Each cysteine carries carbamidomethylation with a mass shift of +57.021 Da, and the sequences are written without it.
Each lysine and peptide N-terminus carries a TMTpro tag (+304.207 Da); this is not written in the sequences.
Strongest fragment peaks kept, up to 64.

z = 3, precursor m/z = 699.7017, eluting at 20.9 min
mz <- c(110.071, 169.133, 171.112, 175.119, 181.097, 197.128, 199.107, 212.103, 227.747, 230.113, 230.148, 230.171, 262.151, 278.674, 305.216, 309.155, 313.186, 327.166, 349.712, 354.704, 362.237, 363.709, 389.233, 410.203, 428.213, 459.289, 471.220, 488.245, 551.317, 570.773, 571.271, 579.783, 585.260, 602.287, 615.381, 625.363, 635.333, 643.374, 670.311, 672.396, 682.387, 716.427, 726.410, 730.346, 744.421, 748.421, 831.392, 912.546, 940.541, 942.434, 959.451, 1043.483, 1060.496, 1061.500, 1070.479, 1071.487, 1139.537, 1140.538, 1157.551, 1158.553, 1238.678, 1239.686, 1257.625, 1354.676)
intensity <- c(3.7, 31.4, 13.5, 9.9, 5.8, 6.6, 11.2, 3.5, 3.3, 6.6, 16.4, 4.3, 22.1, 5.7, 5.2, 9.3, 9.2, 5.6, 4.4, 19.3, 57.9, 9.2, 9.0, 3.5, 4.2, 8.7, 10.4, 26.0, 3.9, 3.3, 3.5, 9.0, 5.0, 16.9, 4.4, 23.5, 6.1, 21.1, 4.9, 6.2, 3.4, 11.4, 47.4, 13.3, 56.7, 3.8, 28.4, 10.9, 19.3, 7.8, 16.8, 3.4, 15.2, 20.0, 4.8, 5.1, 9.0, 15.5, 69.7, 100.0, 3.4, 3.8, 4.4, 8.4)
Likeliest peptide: GPPSTPVPTQTQNPESR
Conf.: confident
Could also be: n/a
Modifications: only the fixed ones
Chemical formula: C83[13C]7H146N24[15N]2O31
Calculated mass: 2096.0823 Da
Precursor error: +0.5 ppm
Explained intensity: 81%
Bond coverage: 13 of 16
Protein: Protein cordon-bleu (COBL, O75128)
Residues: 790-806
Species: Homo sapiens
Residues whose order the peaks leave open: P3-S4, P6-V7, P14-E15
Fragment matches: 169.13 is internal-PV-CO; 171.11 is internal-TP-CO; 175.12 is y1; 181.10 is internal-TP-H2O; 197.13 is internal-PV; 199.11 is internal-TP; 212.10 is internal-NP; 230.11 is internal-TQ; 262.15 is y2; 305.22 is whole tag; 309.16 is internal-PTQ-H2O; 327.17 is internal-PTQ; 362.24 is b1; 428.21 is internal-PTQT; 459.29 is b2; 471.22 is y4-NH3; 488.25 is y4; 585.26 is y5-NH3; 602.29 is y5; 615.38 is a4; 625.36 is b4-H2O; 643.37 is b4; 670.31 is internal-PTQTQN; 716.43 is a5; 726.41 is b5-H2O; 730.35 is y6; 744.42 is b5; 831.39 is y7; 912.55 is a7; 940.54 is b7; 942.43 is y8-NH3; 959.45 is y8; 1043.48 is y9-NH3; 1060.50 is y9; 1061.50 is y9 iso1; 1139.54 is y10-H2O; 1157.55 is y10; 1158.55 is y10 iso1

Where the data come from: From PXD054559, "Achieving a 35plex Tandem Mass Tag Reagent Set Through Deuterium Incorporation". Sample origin: Homo sapiens. The sample: material: cells. Proteolytic enzyme: trypsin. Spectra were acquired by HCD fragmentation.